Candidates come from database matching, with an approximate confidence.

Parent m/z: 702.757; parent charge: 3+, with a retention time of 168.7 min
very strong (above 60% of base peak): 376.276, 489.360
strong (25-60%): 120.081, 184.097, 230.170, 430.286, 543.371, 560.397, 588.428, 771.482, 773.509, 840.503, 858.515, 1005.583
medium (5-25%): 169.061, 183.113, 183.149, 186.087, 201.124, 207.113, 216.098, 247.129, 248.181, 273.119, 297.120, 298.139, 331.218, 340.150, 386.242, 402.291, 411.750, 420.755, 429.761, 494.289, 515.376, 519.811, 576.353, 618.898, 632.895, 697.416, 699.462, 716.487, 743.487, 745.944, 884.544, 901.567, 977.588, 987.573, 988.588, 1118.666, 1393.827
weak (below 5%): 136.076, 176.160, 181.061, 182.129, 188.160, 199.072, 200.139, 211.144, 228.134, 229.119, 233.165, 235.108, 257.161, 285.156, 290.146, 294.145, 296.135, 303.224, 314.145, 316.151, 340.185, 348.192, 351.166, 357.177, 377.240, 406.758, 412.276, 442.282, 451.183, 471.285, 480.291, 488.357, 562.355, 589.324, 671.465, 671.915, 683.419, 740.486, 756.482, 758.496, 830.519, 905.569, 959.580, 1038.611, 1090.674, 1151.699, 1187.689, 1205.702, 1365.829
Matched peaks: immonium F 120.081, internal LS-H2O 183.113, internal QG 186.087, internal QV-CO 200.139, internal LS 201.124, internal SF-CO 207.113, internal SQ 216.098, internal QV 228.134, intact tag 230.170, internal SF 235.108, internal SQG 273.119, internal GQV 285.156, internal K[+100.0160]S-H2O 298.139, a1 303.224, internal QGQ 314.145, internal K[+100.0160]S 316.151, b1 331.218, internal SFL 348.192, y1 376.276, b4-H2O^2+ 377.240, b4^2+ 386.242, a2 402.291, b2-H2O 412.276, b5-H2O^2+ 420.755, b5^2+ 429.761, b2 430.286, y2 489.360, b6-H2O^2+ 494.289, a3 515.376, b3 543.371, y3 588.428, y4-NH3 699.462, y4 716.487, a4 743.487, y5-NH3 756.482, b4 771.482, y5 773.509, a5 830.519, b5-H2O 840.503, b5 858.515, y6-NH3 884.544, y6 901.567, a6 977.588, b6-H2O 987.573, b6 1005.583, a7 1090.674, b7 1118.666, b8-H2O 1187.689, b8 1205.702
Likeliest peptide: [+229.1629]-TVLK[+100.0160]SFLSQGQVLK[+229.1629] [strong, 90%]
Mods: a TMT 6/10/11-plex tag on the N-terminus, succinylation on K4 and a TMT 6/10/11-plex tag on K14
Chemical formula: C91[13C]8H166N20[15N]2O27
Monoisotopic mass: 2105.2502 Da
Protein match: ATP synthase peripheral stalk subunit OSCP, mitochondrial (ATP5PO, P48047)
Precursor neutral mass: 2105.249 Da

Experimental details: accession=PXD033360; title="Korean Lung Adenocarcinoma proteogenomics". The sample was prepared from Homo sapiens. The digesting enzyme was trypsin. Instrument and fragmentation method: Q Exactive, HCD.